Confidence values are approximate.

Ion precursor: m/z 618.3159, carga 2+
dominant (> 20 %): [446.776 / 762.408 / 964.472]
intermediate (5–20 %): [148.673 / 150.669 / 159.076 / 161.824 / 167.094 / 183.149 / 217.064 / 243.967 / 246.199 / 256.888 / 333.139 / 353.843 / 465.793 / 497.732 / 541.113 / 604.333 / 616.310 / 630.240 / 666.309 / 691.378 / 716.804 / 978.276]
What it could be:
1. SALSDASQSTIR: 90%
Mods: none | Elemental formula: C49H86N16O21 | Share of listed intensity explained: 45% | Cleavages seen: 5 of 11 | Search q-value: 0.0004 | Observed mass: 1234.617 Da | Stretches of unproven order: S1-A2, S4-D5, Q8-R12
Annotation: 964.472 is y9; 762.408 is y7; 691.378 is y6; 604.333 is y5; 159.076 is b2

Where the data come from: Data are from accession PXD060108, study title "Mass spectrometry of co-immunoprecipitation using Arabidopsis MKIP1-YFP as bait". The specimen is from Arabidopsis thaliana. Experimental condition: strain: Col-0; extract: anti-YFP co-immunoprecipitate. The protease used was trypsin. Spectra from Q Exactive. Multiply charged fragments may be listed at their singly charged m/z, since the data were charge-deconvoluted.